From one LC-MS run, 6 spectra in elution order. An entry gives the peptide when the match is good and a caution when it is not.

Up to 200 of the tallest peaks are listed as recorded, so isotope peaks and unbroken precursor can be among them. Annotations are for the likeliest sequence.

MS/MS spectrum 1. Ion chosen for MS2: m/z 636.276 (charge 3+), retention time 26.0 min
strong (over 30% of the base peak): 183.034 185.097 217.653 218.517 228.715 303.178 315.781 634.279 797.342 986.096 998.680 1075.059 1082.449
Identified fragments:
303.178 → y2+
634.279 → y5+
797.342 → y6+
Assignment: AKTPTDGM[Oxidation]EYYSEDQR [uncertain, 60%] / none of these [uncertain, 40%]
Precursor neutral mass: 1905.806 Da

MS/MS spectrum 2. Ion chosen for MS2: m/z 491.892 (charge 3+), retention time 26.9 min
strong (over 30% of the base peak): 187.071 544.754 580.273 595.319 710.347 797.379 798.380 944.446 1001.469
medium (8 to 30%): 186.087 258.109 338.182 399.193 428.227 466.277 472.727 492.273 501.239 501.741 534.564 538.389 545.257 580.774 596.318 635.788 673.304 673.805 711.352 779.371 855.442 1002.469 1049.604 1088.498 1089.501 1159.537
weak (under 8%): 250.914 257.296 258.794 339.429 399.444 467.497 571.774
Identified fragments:
338.182 → y2+
466.277 → y3+
595.319 → y4+
710.347 → y5+
797.379 → y6+
399.193 → y6++
944.446 → y7+
472.727 → y7++
1001.469 → y8+
501.239 → y8++
1088.498 → y9+
544.754 → y9++
1159.537 → y10+
580.273 → y10++
673.304 → y12++
186.087 → b3+
779.371 → y6-H2O+
635.788 → y11-H2O++
187.071 → internal-GE
258.109 → internal-AGE
501.741 → y8++ 13C
545.257 → y9++ 13C
580.774 → y10++ 13C
596.318 → y4+ 13C
673.805 → y12++ 13C
711.352 → y5+ 13C
798.380 → y6+ 13C
1002.469 → y8+ 13C
1089.501 → y9+ 13C
Assignment: GAGEASGFSDEKYR [secure, 99%]
Chemical formula: C62H92N18O24
Share of listed intensity explained: 86%
Backbone bonds with an ion: 11 of 13
Species: Chlorobaculum tepidum
Precursor neutral mass: 1472.654 Da

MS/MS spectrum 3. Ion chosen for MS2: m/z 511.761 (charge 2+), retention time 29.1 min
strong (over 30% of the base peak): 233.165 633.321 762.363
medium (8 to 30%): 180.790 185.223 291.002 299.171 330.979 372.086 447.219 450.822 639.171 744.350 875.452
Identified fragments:
447.219 → y4+
633.321 → y6+
762.363 → y7+
875.452 → y8+
744.350 → b7-NH3+
233.165 → a2+
Assignment: FIESVQGDK [secure, 99%]
Chemical formula: C45H71N11O16
Share of listed intensity explained: 72%
Backbone bonds with an ion: 4 of 8
Species: Chlorobaculum tepidum
Precursor neutral mass: 1021.507 Da

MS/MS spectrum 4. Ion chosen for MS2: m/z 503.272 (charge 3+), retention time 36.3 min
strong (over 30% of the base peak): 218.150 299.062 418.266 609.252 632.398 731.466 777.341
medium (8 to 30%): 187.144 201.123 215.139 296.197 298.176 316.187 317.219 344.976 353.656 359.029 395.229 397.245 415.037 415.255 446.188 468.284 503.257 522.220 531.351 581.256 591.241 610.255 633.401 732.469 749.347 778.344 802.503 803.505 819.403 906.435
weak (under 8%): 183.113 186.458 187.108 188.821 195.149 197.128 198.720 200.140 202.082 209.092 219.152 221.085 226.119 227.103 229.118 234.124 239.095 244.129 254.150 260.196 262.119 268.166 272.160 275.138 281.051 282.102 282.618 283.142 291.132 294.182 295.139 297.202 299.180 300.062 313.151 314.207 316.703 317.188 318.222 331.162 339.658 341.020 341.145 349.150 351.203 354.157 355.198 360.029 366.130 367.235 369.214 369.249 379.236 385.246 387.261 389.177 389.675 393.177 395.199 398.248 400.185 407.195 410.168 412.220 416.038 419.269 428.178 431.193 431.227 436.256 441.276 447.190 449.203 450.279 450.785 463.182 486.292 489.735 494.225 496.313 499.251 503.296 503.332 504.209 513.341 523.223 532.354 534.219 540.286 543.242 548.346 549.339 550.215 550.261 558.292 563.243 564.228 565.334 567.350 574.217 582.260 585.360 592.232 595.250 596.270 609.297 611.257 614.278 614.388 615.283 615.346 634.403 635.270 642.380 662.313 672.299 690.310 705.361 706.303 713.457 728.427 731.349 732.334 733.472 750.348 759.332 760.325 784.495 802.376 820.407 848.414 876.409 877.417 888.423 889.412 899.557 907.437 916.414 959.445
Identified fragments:
218.150 → y2+
317.219 → y3+
418.266 → y4+
531.351 → y5+
632.398 → y6+
316.703 → y6++
731.466 → y7+
802.503 → y8+
899.557 → y9+
450.279 → y9++
244.129 → b2+
331.162 → b3+
446.188 → b4+
609.252 → b5+
706.303 → b6+
353.656 → b6++
777.341 → b7+
389.177 → b7++
876.409 → b8+
200.140 → y2-H2O+
201.123 → y2-NH3+
513.341 → y5-H2O+
614.388 → y6-H2O+
713.457 → y7-H2O+
784.495 → y8-H2O+
441.276 → y9-H2O++
226.119 → b2-H2O+
227.103 → b2-NH3+
313.151 → b3-H2O+
428.178 → b4-H2O+
591.241 → b5-H2O+
759.332 → b7-H2O+
959.445 → b9-H2O+
581.256 → a5+
749.347 → a7+
848.414 → a8+
187.144 → internal-TL-CO
197.128 → internal-TL-H2O
215.139 → internal-TL
254.150 → internal-AVT-H2O
268.166 → internal-PAV
272.160 → internal-AVT
296.197 → internal-VTL-H2O
298.176 → internal-TLT-H2O
314.207 → internal-VTL
316.187 → internal-TLT
366.130 → internal-SDY
369.214 → internal-PAVT
385.246 → internal-AVTL
415.255 → internal-VTLT
431.227 → internal-YPAV
447.190 → internal-DYPA
463.182 → internal-SDYP
494.225 → internal-KSDY
219.152 → y2+ 13C
297.202 → internal-VTL-H2O 13C
299.180 → internal-TLT-H2O 13C
317.188 → internal-TLT 13C
318.222 → y3+ 13C
354.157 → b6++ 13C
389.675 → b7++ 13C
419.269 → y4+ 13C
532.354 → y5+ 13C
582.260 → a5+ 13C
610.255 → b5+ 13C
611.257 → b5+ 13C2
633.401 → y6+ 13C
634.403 → y6+ 13C2
732.469 → y7+ 13C
733.472 → y7+ 13C2
750.348 → a7+ 13C
778.344 → b7+ 13C
803.505 → y8+ 13C
877.417 → b8+ 13C
Assignment: DKSDYPAVTLTVAK [secure, 99%]
Chemical formula: C67H110N16O23
Share of listed intensity explained: 64%
Backbone bonds with an ion: 11 of 13
Species: Chlorobaculum tepidum
Precursor neutral mass: 1506.794 Da

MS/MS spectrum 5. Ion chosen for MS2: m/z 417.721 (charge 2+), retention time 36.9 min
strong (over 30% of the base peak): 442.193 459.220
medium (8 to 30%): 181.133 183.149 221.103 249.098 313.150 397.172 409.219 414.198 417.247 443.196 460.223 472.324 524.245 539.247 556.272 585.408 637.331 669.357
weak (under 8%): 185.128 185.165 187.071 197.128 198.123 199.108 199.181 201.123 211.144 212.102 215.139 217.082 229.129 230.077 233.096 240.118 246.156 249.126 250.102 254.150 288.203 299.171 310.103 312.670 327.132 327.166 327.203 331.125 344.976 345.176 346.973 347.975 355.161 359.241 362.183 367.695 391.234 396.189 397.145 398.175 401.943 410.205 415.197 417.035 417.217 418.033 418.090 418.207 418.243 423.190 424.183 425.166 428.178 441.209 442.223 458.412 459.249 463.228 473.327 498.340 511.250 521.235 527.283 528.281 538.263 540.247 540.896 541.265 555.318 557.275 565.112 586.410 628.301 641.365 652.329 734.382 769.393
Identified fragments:
345.176 → b3+
459.220 → b4+
556.272 → b5+
669.357 → b6+
327.166 → b3-H2O+
441.209 → b4-H2O+
442.193 → b4-NH3+
538.263 → b5-H2O+
539.247 → b5-NH3+
652.329 → b6-NH3+
528.281 → a5+
641.365 → a6+
183.149 → internal-PL-CO
211.144 → internal-PL
212.102 → internal-NP
217.082 → internal-TD
230.077 → internal-DN
327.132 → internal-DNP
331.125 → internal-TDN
428.178 → internal-TDNP
443.196 → b4-NH3+ 13C
460.223 → b4+ 13C
540.247 → b5-NH3+ 13C
557.275 → b5+ 13C
Assignment: KTDNPLF [favoured, 70%] / none of these [outside chance, 30%]
Precursor neutral mass: 833.427 Da

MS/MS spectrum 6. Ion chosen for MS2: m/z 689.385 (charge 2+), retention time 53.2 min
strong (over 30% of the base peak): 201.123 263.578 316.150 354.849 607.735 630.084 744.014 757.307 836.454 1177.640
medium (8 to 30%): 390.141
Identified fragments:
836.454 → y8+
1177.640 → y11+
201.123 → b2+
316.150 → b3+
Assignment: TVDLISVFEAVGK [probable, 90%]
Chemical formula: C63H104N14O20
Share of listed intensity explained: 58%
Backbone bonds with an ion: 3 of 12
Species: Chlorobaculum tepidum
Precursor neutral mass: 1376.755 Da

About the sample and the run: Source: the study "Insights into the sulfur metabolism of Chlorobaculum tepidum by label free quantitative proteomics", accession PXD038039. Species sampled: Chlorobaculum tepidum TLS. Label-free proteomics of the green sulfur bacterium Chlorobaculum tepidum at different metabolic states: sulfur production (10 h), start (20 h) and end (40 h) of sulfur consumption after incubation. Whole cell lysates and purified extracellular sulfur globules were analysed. Digestion of the proteins employed trypsin. The fragmentation method was HCD.